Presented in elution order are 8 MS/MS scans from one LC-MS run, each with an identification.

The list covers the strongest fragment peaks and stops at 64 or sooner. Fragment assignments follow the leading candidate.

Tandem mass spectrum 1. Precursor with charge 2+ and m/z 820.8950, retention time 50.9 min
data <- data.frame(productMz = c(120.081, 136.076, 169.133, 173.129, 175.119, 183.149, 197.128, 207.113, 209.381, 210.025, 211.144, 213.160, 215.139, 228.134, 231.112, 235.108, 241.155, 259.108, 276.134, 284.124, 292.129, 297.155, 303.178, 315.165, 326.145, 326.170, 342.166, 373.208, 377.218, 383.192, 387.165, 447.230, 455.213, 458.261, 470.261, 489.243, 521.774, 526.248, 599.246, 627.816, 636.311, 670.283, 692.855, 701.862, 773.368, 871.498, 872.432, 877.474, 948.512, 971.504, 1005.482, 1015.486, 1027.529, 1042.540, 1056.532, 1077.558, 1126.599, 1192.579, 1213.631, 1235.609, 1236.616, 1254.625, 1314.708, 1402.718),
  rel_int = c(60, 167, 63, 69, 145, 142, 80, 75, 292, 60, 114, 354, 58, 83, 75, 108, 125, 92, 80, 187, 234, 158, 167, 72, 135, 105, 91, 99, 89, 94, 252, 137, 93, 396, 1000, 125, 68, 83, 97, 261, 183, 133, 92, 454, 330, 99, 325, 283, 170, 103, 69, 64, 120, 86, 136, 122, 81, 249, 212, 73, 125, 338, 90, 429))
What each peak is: Imm-F = 120.081 | y1 = 175.119 | a2 = 231.112 | b2 = 259.108 | internal PDA = 284.124 | y2 = 303.178 | internal PDAV = 383.192 | b3 = 387.165 | y4 = 489.243 | y9(2+) = 521.774 | b5 = 599.246 | y11(2+) = 627.816 | y5 = 636.311 | b6 = 670.283 | y6 = 773.368 | y7 = 872.432 | y8 = 971.504 | b9 = 1005.482 | y9 = 1042.540 | y11-18 = 1236.616 | y11 = 1254.625
Match: [Gln->pyro-Glu]-QFQPDAVVHFGEQR, 99%
Elemental formula: C74H105N21O22 | Explained intensity: 31%
Likely interfering peptide: AGVSISVDDLTIPPEK, 2+, precursor 820.94. Ions: b3 = 228.134 | b4 = 315.165 | y3 = 373.208 | y4 = 470.261 | y9 = 1027.529 | y10 = 1126.599 | y11 = 1213.631

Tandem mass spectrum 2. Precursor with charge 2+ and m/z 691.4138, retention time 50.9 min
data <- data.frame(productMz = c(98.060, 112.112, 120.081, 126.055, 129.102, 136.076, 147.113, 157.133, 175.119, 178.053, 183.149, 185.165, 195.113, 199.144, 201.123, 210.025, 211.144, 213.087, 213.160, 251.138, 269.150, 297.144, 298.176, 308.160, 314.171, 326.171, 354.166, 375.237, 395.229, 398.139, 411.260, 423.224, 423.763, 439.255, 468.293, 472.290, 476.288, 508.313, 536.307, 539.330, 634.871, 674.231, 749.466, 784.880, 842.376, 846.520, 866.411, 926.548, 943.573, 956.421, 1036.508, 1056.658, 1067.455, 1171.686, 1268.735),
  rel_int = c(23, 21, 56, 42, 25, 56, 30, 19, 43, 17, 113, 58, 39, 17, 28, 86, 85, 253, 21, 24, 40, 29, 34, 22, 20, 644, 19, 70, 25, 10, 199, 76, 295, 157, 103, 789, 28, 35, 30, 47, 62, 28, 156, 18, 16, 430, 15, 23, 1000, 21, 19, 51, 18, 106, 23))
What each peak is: y1 = 175.119 | a2 = 183.149 | internal PP = 195.113 | b2 = 211.144 | internal PD = 213.087 | a3 = 298.176 | b3-18 = 308.160 | b3 = 326.171 | y7(2+) = 375.237 | a4 = 411.260 | internal PDLP = 423.224 | y8(2+) = 423.763 | b4 = 439.255 | y4 = 468.293 | y9(2+) = 472.290 | internal PPPIA = 476.288 | a5 = 508.313 | b5 = 536.307 | y5 = 539.330 | y12(2+) = 634.871 | y7 = 749.466 | y8 = 846.520 | y9-17 = 926.548 | y9 = 943.573 | y10 = 1056.658 | y11 = 1171.686 | y12 = 1268.735
Match: IPDLPPPIAPPVR, 99%
Elemental formula: C66H108N16O16 | Explained intensity: 86%

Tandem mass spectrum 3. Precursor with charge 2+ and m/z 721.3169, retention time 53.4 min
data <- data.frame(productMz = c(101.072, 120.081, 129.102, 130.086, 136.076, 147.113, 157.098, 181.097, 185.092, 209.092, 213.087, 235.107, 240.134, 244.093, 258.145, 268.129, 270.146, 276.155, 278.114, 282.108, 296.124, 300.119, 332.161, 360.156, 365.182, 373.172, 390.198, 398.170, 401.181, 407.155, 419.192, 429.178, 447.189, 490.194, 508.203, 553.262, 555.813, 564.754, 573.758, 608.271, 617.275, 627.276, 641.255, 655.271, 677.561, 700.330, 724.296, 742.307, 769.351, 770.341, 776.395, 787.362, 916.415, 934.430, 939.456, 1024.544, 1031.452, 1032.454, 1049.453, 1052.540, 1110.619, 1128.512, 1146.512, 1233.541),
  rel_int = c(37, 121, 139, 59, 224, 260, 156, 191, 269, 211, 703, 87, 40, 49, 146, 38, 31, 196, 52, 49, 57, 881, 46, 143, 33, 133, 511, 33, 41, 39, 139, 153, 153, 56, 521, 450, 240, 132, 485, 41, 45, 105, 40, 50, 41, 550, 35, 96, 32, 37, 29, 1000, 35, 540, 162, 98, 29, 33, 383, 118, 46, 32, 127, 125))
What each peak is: Imm-Q = 101.072 | Imm-F = 120.081 | y1-18 = 129.102 | y1-17 = 130.086 | Imm-Y = 136.076 | y1 = 147.113 | internal PS-28 = 157.098 | a2 = 181.097 | internal PS = 185.092 | b2 = 209.092 | internal PD = 213.087 | internal FS = 235.107 | internal NE = 244.093 | y2-18 = 258.145 | a3 = 268.129 | y2 = 276.155 | b3-18 = 278.114 | internal SPD-18 = 282.108 | b3 = 296.124 | internal SPD = 300.119 | internal PDF = 360.156 | y3-17 = 373.172 | y3 = 390.198 | internal SFY = 398.170 | internal YNE = 407.155 | internal SPDF = 447.189 | b5-18 = 490.194 | b5 = 508.203 | y4 = 553.262 | y9-18(2+) = 564.754 | y9(2+) = 573.758 | y10-18(2+) = 608.271 | y10(2+) = 617.275 | a6 = 627.276 | b6 = 655.271 | y5 = 700.330 | b7-18 = 724.296 | b7 = 742.307 | y6-18 = 769.351 | y6-17 = 770.341 | y6 = 787.362 | y7-18 = 916.415 | y7 = 934.430 | y8-18 = 1031.452 | y8-18 iso1 = 1032.454 | y8 = 1049.453 | y9 = 1146.512 | y10 = 1233.541
Match: [Gln->pyro-Glu]-QPSPDFSFYNEK, 99%
Elemental formula: C67H88N14O22 | Explained intensity: 88%

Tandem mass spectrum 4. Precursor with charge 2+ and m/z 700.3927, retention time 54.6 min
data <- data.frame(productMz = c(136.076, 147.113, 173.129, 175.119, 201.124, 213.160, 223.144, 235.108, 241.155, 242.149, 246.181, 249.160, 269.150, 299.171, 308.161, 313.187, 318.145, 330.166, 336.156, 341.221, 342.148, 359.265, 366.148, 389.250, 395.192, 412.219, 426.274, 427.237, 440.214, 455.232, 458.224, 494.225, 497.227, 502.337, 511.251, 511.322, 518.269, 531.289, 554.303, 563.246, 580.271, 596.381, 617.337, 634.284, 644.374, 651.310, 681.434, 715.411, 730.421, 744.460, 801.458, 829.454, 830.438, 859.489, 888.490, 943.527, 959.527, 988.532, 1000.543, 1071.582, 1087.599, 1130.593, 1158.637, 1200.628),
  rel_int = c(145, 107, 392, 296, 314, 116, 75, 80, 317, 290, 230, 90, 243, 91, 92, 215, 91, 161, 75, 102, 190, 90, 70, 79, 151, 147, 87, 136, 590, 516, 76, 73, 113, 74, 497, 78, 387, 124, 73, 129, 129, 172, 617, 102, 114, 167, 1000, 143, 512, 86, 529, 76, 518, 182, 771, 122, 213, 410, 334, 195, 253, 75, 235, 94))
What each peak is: y1 = 175.119 | b3 = 242.149 | b4 = 313.187 | y3 = 389.250 | y4 = 502.337 | y6 = 744.460 | y7 = 859.489 | y8 = 988.532 | y9 = 1087.599 | y10 = 1158.637
Match: GAIAVEDELLTLR, 90%
Elemental formula: C61H106N16O21 | Explained intensity: 15%

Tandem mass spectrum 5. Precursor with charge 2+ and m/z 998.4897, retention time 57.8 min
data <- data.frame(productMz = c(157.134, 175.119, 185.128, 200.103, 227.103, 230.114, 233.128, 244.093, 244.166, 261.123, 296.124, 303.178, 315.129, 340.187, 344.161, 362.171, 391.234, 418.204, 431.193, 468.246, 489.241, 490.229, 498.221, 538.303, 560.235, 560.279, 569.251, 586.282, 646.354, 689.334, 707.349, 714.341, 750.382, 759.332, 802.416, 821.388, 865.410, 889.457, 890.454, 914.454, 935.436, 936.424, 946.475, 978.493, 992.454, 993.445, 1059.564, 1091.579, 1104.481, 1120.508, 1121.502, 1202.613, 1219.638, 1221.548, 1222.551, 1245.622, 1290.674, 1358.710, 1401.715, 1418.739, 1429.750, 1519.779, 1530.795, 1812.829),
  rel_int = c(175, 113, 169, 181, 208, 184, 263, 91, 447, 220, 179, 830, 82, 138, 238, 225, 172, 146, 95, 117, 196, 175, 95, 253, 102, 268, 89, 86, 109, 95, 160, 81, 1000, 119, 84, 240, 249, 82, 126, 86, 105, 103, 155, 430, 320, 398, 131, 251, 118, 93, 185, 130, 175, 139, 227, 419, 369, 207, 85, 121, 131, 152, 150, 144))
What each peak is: y2 = 244.166 | b3-18 = 296.124 | internal PYT-18 = 344.161 | internal PYT = 362.171 | y3 = 391.234 | internal PYTQ = 490.229 | y4 = 538.303 | b5-18 = 560.235 | y6 = 750.382 | b7-18 = 759.332 | y7 = 865.410 | y15(2+) = 890.454 | y8 = 978.493 | y9 = 1091.579 | y10-17 = 1202.613 | y10 = 1219.638 | y11 = 1290.674 | y12-17 = 1401.715 | y12 = 1418.739 | y13 = 1519.779
Match: ESPYTQAQILDPDFFPK, 99%
Elemental formula: C93H134N20O29 | Explained intensity: 39%

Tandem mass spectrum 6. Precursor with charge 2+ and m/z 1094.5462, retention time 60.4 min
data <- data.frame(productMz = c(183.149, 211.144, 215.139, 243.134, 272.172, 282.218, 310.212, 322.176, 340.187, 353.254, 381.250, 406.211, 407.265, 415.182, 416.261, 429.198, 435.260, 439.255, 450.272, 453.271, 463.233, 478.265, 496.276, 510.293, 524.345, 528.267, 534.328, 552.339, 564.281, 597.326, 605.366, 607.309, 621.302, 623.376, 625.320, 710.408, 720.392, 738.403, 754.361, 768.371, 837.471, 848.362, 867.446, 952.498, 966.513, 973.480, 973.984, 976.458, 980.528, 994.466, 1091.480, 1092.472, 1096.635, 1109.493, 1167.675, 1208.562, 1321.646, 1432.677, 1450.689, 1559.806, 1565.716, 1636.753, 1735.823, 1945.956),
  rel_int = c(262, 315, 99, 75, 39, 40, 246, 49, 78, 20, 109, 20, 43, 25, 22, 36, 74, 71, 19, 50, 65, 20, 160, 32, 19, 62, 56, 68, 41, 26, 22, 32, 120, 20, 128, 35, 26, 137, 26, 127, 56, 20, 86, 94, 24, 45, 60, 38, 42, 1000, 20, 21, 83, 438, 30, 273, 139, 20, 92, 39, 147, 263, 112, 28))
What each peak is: internal IP-28 = 183.149 | internal IP = 211.144 | a2 = 215.139 | b2 = 243.134 | internal PIV = 310.212 | b3-18 = 322.176 | b3 = 340.187 | internal PIVA = 381.250 | y3 = 406.211 | internal VADE = 415.182 | internal ADEL = 429.198 | b4-18 = 435.260 | b4 = 453.271 | y4 = 463.233 | internal PIVAD = 496.276 | a5 = 524.345 | b5-18 = 534.328 | b5 = 552.339 | y5 = 564.281 | b6-18 = 605.366 | y6 = 621.302 | b6 = 623.376 | internal PIVADE = 625.320 | a7 = 710.408 | b7-18 = 720.392 | b7 = 738.403 | y7 = 768.371 | b8 = 867.446 | y18(2+) = 973.480 | y18(2+) iso1 = 973.984 | y9-18 = 976.458 | b9 = 980.528 | y9 = 994.466 | y10-18 = 1091.480 | y10-17 = 1092.472 | y10 = 1109.493 | y11 = 1208.562 | y12 = 1321.646 | y13-18 = 1432.677 | y13 = 1450.689 | y14 = 1565.716 | y15 = 1636.753 | y16 = 1735.823 | y18 = 1945.956
Match: EIPIVADELVDPEFGTGC[Carbamidomethyl]VK, 99%
Elemental formula: C97H154N22O33S | Explained intensity: 87%

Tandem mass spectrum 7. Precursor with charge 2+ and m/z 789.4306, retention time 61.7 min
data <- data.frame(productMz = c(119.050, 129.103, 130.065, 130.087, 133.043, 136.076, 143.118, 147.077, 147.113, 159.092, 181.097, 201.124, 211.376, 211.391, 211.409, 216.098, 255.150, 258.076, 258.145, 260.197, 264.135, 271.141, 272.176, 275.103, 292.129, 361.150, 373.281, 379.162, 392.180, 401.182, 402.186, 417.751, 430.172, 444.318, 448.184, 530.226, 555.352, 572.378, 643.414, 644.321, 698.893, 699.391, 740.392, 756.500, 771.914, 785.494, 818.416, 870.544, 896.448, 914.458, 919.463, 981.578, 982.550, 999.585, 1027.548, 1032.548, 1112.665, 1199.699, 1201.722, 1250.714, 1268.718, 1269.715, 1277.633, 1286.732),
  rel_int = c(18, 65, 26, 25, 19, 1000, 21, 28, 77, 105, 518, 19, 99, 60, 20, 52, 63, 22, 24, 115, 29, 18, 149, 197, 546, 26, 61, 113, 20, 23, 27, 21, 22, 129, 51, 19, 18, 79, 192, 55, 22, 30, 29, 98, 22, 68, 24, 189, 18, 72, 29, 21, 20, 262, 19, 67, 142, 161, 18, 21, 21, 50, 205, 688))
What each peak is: y1-18 = 129.103 | y1-17 = 130.087 | Imm-Y = 136.076 | y1 = 147.113 | internal SL = 201.124 | internal QS = 216.098 | y2 = 260.197 | a2 = 264.135 | internal AQA = 271.141 | b2-17 = 275.103 | b2 = 292.129 | b3-18 = 361.150 | y3 = 373.281 | b3 = 379.162 | y4 = 444.318 | b4-18 = 448.184 | y5-17 = 555.352 | y5 = 572.378 | y6 = 643.414 | y13-18(2+) = 698.893 | y13-17(2+) = 699.391 | y7 = 756.500 | y8 = 870.544 | y9-18 = 981.578 | y9-17 = 982.550 | y9 = 999.585 | y10 = 1112.665 | y11 = 1199.699 | y12-18 = 1268.718 | y12-17 = 1269.715 | y12 = 1286.732
Match: YQSSLENLAQALLK, 99%
Elemental formula: C70H116N18O23 | Explained intensity: 70%

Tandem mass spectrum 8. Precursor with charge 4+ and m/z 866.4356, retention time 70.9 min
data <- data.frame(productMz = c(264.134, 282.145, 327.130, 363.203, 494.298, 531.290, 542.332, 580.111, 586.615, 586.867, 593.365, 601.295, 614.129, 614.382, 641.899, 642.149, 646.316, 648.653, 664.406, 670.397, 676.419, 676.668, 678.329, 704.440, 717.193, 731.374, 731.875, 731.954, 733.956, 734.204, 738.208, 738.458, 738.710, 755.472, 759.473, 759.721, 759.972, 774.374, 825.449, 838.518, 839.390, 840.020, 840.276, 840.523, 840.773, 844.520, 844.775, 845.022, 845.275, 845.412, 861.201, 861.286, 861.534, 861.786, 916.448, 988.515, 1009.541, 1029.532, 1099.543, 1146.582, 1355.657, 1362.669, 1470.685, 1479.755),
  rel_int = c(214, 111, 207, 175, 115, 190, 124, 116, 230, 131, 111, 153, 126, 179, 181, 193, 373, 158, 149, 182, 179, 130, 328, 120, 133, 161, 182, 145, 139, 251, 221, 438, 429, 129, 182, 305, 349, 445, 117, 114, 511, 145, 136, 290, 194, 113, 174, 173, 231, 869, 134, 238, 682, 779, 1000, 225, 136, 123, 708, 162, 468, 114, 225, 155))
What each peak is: internal PPS-18 = 264.134 | internal PPS = 282.145 | internal PDN = 327.130 | internal PPSVL = 494.298 | y4 = 531.290 | b5 = 542.332 | internal PPSVLV = 593.365 | y5 = 646.316 | b6 = 670.397 | y12(2+) = 678.329 | y6 = 774.374 | y7 = 845.412 | y8 = 916.448 | y9 = 1029.532 | b10 = 1099.543 | y12 = 1355.657 | b13-18 = 1362.669 | y13 = 1470.685 | b14 = 1479.755
Match: FLPLAQQEGDPPSVLVAMVDPDNLAAQDELNR, 90%
Elemental formula: C151H240N40O51S | Explained intensity: 38%

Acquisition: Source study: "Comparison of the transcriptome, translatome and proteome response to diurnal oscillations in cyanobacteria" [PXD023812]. The origin of the sample is Synechocystis sp. PCC 6803 substr. GT-I. Sample details: strain: PCC 6803 substrain GT-I; material: cells; medium: BG-11; setting: turbidostat photobioreactor, artificial day-night light regime, 7% CO2. Proteolytic enzyme: trypsin. Instrument and fragmentation method: Q Exactive HF, HCD.